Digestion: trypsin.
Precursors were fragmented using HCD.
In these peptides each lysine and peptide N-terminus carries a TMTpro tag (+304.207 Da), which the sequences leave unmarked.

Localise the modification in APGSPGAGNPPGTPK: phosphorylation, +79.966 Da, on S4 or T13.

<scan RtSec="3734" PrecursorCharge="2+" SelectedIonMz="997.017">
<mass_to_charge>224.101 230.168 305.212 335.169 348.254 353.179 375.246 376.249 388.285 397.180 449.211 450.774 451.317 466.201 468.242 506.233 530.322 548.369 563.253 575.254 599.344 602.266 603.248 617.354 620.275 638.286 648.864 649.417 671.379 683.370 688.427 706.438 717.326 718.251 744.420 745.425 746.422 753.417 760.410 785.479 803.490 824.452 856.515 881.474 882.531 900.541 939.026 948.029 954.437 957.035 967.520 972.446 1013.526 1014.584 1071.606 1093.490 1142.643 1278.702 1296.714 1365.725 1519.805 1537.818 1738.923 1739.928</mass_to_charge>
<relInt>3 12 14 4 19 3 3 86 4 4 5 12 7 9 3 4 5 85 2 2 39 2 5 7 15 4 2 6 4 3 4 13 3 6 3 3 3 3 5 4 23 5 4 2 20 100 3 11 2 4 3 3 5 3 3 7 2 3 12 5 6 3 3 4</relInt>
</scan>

The modification must be on S4, not on T13, to fit y4 at 706.438, y5 at 803.490 and y6 at 900.541. S4 is the modified position, so the peptide reads APGS[Phospho]PGAGNPPGTPK.

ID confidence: very strong, 99%
Matched peaks:
451.317,y1
548.369,y2
649.417,y3
706.438,y4
803.490,y5
900.541,y6
1014.584,y7
1071.606,y8
1142.643,y9
1296.714,y11
648.864,y11++
376.249,b1
530.322,b3
1093.490,b9
688.427,y4-H2O
785.479,y5-H2O
882.531,y6-H2O
1278.702,y11-H2O
1365.725,y12-H3PO4
683.370,y12-H3PO4++
1519.805,y14-H3PO4
760.410,y14-H3PO4++
599.344,b4-H3PO4
753.417,b6-H3PO4
824.452,b7-H3PO4
881.474,b8-H3PO4
348.254,a1
948.029,parent-H3PO4++
353.179,internal PPGT
397.180,internal PGAGN
305.212,intact tag